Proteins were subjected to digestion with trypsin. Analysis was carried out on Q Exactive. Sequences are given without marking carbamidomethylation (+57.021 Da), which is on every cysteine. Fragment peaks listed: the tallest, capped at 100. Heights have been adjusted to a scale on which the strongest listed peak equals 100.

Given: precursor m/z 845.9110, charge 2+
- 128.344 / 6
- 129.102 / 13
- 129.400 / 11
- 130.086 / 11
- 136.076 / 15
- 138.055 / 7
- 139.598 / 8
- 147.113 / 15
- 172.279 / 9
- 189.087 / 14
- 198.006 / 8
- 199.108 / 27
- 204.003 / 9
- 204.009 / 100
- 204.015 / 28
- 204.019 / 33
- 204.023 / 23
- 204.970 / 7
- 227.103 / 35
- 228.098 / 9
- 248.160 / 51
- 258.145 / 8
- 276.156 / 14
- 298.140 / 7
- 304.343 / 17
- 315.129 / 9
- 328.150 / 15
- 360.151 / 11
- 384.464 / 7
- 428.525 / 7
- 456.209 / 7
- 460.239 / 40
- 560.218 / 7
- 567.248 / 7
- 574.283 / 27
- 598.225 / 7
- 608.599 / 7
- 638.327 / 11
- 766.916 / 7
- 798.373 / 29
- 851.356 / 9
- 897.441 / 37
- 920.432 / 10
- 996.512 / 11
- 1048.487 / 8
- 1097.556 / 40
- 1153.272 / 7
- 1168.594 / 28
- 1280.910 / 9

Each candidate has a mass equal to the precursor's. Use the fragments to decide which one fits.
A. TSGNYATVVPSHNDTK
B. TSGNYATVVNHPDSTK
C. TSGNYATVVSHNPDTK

Answer: C (TSGNYATVVSHNPDTK). A count of matched b and y ions gives 9 for A, 9 for B and 11 for C.

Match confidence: highly likely
Fragment matches:
y1-H2O: 129.102
y1-NH3: 130.086
imm Y: 136.076
y1: 147.113
b2: 189.087
b3-H2O: 228.098
y2: 248.160
b4: 360.151
y4: 460.239
y5: 574.283
y7: 798.373
y8: 897.441
y9: 996.512
y10: 1097.556
y11: 1168.594